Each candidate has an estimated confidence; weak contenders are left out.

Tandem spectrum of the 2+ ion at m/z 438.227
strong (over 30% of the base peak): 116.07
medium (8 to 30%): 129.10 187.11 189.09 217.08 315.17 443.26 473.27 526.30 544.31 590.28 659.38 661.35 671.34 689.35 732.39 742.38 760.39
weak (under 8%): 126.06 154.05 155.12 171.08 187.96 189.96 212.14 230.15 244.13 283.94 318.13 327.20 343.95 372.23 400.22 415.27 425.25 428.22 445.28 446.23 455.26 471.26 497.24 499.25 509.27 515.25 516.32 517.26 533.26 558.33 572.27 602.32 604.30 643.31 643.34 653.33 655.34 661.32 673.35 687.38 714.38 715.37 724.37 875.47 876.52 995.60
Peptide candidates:
1) SETKSGVAP: 0.99
PTMs: none | Molecular formula: C36H62N10O15 | Theoretical neutral mass: 874.4396 Da | Explained intensity: 67% | Backbone bonds with an ion: 7 of 8 | Taxon: Homo sapiens | Measured neutral mass: 874.439 Da | Residues whose order the peaks leave open: S1-E2
Fragment annotation:
116.07,y1
187.11,y2
558.33,y6
659.38,y7
217.08,b2
318.13,b3
446.23,b4
533.26,b5
590.28,b6
689.35,b7
760.39,b8
428.22,b4-H2O
515.25,b5-H2O
572.27,b6-H2O
671.34,b7-H2O
742.38,b8-H2O
189.09,a2
661.35,a7
732.39,a8
212.14,internal-TK-H2O
230.15,internal-TK
244.13,internal-SGV
315.17,internal-SGVA
372.23,internal-KSGV

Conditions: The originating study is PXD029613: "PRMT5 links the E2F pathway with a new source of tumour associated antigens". The sample was sourced from Homo sapiens. Digestion: none; peptides measured without protease treatment. Which instrument? Orbitrap Fusion Lumos.